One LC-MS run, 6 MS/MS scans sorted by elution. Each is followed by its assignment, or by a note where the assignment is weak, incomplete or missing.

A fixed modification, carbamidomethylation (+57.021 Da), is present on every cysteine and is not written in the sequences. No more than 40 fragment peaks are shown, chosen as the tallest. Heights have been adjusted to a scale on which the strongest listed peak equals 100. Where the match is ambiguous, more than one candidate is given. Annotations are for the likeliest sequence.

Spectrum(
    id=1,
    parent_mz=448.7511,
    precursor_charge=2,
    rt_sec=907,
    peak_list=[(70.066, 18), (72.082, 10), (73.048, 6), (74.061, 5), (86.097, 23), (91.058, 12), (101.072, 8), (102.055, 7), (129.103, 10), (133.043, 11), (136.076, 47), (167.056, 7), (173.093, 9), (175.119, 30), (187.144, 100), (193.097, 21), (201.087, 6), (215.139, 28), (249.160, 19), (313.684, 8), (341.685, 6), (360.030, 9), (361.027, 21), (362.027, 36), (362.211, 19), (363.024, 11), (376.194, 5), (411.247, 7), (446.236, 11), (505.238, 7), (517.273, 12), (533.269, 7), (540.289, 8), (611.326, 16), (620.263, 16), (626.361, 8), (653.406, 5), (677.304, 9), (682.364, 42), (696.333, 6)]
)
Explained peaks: no ion series assigned
Best candidate: not identified

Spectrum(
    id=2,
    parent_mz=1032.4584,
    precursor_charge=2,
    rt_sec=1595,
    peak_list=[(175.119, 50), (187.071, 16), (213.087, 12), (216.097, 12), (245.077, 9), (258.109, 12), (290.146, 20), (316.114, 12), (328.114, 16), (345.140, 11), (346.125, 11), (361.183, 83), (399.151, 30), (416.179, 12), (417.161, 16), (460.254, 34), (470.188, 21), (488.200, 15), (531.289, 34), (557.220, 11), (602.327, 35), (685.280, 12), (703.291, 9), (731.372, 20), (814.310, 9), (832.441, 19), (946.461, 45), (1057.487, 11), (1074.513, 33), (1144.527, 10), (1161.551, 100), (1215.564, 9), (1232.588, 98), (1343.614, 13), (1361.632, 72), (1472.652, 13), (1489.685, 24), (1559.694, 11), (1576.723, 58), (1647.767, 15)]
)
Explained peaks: no ion series assigned
Best candidate: not identified

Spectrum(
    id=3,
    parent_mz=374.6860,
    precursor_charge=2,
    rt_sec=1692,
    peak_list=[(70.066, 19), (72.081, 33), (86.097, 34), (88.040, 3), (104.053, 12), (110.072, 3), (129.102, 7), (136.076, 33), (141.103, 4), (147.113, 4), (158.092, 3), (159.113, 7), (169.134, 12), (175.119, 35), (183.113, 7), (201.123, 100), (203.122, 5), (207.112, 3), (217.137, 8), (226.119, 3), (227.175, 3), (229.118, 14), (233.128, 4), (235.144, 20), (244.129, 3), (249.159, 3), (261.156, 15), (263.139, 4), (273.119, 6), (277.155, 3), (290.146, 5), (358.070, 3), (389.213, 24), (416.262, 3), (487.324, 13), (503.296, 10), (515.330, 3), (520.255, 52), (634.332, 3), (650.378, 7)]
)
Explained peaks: no ion series assigned
Best candidate: no confident match

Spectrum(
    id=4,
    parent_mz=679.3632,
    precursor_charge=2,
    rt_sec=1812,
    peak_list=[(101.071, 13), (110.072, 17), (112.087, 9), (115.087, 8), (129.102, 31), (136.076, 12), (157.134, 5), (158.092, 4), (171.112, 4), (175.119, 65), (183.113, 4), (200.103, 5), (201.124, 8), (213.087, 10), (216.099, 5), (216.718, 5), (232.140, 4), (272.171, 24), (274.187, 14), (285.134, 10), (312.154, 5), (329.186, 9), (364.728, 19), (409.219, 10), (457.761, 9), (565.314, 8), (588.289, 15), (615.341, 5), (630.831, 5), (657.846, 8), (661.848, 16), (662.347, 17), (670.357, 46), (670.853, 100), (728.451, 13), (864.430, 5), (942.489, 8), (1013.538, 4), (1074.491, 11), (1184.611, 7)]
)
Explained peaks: no ion series assigned
Best candidate: none found

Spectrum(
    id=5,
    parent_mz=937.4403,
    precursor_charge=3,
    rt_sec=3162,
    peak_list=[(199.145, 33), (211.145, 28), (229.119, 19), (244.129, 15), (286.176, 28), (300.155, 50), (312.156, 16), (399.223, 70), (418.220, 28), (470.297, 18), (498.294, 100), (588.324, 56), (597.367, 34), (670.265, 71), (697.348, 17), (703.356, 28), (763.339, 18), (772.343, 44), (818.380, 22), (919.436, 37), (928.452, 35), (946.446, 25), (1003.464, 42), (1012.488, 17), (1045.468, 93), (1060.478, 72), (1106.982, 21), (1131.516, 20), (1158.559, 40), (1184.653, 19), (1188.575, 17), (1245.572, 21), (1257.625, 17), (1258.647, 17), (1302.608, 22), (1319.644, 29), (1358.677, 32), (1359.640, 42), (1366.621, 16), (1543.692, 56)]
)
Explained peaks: no ion series assigned
Best candidate: unidentified

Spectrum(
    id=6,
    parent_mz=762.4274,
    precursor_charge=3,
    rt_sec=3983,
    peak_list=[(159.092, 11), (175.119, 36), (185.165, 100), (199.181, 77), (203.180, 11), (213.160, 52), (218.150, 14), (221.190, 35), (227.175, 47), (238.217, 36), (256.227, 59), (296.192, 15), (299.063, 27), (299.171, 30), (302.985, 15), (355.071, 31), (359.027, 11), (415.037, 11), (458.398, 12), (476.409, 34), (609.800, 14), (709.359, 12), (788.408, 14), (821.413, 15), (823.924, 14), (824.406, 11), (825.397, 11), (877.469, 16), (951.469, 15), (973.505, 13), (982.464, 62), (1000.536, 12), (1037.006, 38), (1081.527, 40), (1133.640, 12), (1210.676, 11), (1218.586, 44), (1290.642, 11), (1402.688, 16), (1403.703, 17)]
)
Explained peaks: no ion series assigned
Best candidate: unidentified

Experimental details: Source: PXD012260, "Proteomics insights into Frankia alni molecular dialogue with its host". Derived from Frankia alni ACN14a. Sample details: strain: ACN14a. The proteins underwent trypsin digestion. MS/MS acquired on Q Exactive.